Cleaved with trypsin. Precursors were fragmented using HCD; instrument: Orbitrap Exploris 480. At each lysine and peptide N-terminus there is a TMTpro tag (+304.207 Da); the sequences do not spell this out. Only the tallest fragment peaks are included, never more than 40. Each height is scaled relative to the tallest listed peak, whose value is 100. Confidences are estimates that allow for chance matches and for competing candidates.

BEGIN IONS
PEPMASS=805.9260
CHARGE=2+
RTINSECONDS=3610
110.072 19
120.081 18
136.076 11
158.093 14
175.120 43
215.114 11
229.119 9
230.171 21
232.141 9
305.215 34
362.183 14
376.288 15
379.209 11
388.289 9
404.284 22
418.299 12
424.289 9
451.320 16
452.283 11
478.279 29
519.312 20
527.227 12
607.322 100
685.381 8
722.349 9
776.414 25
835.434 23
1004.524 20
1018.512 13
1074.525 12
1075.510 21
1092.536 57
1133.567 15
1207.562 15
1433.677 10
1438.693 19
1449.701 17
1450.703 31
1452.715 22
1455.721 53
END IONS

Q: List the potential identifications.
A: VDQELDEVFGR
P(correct): 0.99
Next best: -

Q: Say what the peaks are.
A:
  175.12 y1
  232.14 y2
  379.21 y3
  478.28 y4
  607.32 y5
  722.35 y6
  835.43 y7
  1092.54 y9
  1207.56 y10
  404.28 b1
  519.31 b2
  776.41 b4
  1004.52 b6
  1133.57 b7
  158.09 y1-NH3
  215.11 y2-NH3
  362.18 y3-NH3
  1074.53 y9-H2O
  1075.51 y9-NH3
  376.29 a1
  229.12 int. LD
  120.08 imm(F)
  305.22 tag ion